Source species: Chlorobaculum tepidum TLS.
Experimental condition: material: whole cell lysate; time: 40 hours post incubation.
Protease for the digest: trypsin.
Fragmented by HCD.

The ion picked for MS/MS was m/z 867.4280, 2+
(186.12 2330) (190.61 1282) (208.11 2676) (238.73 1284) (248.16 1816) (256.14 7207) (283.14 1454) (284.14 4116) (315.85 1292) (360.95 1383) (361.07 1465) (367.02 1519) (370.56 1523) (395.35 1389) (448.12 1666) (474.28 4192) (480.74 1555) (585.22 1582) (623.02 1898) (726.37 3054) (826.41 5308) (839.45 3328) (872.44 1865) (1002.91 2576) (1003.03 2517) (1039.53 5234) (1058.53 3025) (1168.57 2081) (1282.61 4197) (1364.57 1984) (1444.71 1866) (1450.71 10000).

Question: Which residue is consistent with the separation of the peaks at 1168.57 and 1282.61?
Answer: The interval measures 114.04 and matches asparagine (N), residue mass 114.04.

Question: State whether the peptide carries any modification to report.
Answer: Nope.

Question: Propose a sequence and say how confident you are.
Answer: PWPANEAELHDLWR (confidence 0.90)

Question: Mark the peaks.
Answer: 256.14 a2 | 283.14 int. PAN | 284.14 b2 | 474.28 y3 | 726.37 y5 | 839.45 y6 | 1039.53 y8 | 1168.57 y9 | 1282.61 y10 | 1450.71 y12

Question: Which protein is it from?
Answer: Carboxyl-terminal protease (prc, Q8KDJ6), residues 135 to 148.